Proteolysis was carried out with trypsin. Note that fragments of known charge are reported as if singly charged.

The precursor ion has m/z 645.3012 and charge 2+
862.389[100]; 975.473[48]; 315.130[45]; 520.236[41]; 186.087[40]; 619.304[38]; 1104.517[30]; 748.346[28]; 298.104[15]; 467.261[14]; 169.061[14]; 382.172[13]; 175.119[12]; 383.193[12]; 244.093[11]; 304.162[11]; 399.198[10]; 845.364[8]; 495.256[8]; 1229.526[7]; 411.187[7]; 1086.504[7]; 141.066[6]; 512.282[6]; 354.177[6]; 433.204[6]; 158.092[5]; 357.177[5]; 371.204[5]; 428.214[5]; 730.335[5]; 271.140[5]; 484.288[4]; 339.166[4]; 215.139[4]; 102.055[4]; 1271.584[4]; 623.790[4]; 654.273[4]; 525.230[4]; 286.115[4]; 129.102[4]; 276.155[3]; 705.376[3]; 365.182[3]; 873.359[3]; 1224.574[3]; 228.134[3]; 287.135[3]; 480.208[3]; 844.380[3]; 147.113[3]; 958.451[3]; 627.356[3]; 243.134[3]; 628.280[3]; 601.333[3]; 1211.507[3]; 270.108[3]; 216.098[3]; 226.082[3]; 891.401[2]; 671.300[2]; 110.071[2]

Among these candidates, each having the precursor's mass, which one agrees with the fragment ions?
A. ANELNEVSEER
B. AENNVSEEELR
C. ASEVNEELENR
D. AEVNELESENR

A; ANELNEVSEER. b and y ions with a match: 13 for A, 4 for B, 1 for C and 1 for D.

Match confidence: 99%
Marked peaks:
175.119	y1
304.162	y2
433.204	y3
520.236	y4
619.304	y5
748.346	y6
862.389	y7
975.473	y8
1104.517	y9
186.087	b2
315.130	b3
428.214	b4
671.300	b6
730.335	y6-18
844.380	y7-18
845.364	y7-17
958.451	y8-17
1086.504	y9-18
169.061	b2-17
298.104	b3-17
411.187	b4-17
525.230	b5-17
654.273	b6-17
158.092	a2
287.135	a3
215.139	internal EL-28
216.098	internal NE-28
226.082	internal NE-18
228.134	internal LN
243.134	internal EL
244.093	internal NE
339.166	internal NEL-18
357.177	internal NEL
102.055	imm. E